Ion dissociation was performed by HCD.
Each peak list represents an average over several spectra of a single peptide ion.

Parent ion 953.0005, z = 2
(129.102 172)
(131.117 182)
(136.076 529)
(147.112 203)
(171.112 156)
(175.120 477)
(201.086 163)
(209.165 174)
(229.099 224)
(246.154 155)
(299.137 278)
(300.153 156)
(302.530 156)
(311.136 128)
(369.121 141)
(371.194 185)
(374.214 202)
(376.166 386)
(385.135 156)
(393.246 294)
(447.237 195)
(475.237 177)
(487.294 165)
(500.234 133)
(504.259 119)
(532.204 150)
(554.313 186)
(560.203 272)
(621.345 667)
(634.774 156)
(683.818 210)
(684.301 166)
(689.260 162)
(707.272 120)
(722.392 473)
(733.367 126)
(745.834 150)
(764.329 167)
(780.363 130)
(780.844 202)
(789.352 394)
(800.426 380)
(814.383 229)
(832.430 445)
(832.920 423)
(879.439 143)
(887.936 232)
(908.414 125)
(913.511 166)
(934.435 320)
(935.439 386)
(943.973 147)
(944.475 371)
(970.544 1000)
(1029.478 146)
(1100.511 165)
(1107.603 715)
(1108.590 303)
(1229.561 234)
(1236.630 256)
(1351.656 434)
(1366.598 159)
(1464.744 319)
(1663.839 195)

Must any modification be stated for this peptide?
No modification to report.

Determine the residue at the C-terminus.
The residue is arginine (R).

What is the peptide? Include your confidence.
* IQAQLDEHGINAQIQAR	0.99

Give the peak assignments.
970.544 = y9, 1107.603 = y10, 175.120 = y1, 832.430 = y15^2, 1351.656 = y12, 832.920 = y15^2 iso1, 935.439 = b8, 800.426 = y7, 944.475 = p-NH3^2, 1464.744 = y13, 1108.590 = y10 iso1, 1236.630 = y11, 887.936 = y16-NH3^2, 374.214 = y3, 1663.839 = y15, 554.313 = b5, 913.511 = y8, 487.294 = y4, 246.154 = y2, 943.973 = p-H2O^2, 780.363 = b7-H2O

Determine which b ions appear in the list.
b5 and b8.

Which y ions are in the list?
y1, y2, y3, y4, y7, y8, y9, y10, y11, y12, y13 and y15.

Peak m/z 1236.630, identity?
At m/z 1236.630: y11, corresponding to the last 11 residues (EHGINAQIQAR), charge 1+.

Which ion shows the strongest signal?
The peak at m/z 970.544 is y9: the last 9 residues (GINAQIQAR), charge 1+.